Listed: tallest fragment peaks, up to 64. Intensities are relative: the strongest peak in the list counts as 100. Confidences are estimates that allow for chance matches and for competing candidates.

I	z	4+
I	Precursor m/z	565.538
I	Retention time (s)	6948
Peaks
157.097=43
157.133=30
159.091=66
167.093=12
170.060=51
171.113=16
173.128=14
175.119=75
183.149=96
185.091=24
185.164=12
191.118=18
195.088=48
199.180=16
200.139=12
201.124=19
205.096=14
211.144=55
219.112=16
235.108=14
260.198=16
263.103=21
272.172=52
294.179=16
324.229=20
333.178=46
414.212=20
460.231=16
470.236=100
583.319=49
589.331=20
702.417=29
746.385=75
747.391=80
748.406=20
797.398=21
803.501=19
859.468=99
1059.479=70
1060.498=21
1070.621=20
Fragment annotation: 157.097 is a2; 167.093 is y3^2+; 185.091 is b2; 324.229 is internal-PLL; 333.178 is y3; 414.212 is internal-YIH; 460.231 is b5-H2O; 470.236 is y4; 583.319 is y5; 746.385 is y6; 797.398 is b8; 859.468 is y7; 1059.479 is b10
Call: SPVGHFTAFDMPLLYIHGEK (probable)
Mods: none; Theoretical neutral mass: 2258.1194 Da; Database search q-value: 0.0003; From protein: GRAM domain-containing protein (LOC100500660, C6T2E5); Residues: 64-83; Taxon: Glycine max

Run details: Sample source (organism): Glycine max. Experimental condition: material: leaf; setting: growth chamber, vermiculite; time: 28 days after planting. The proteins had been digested by trypsin. The instrument in this experiment was Q Exactive HF.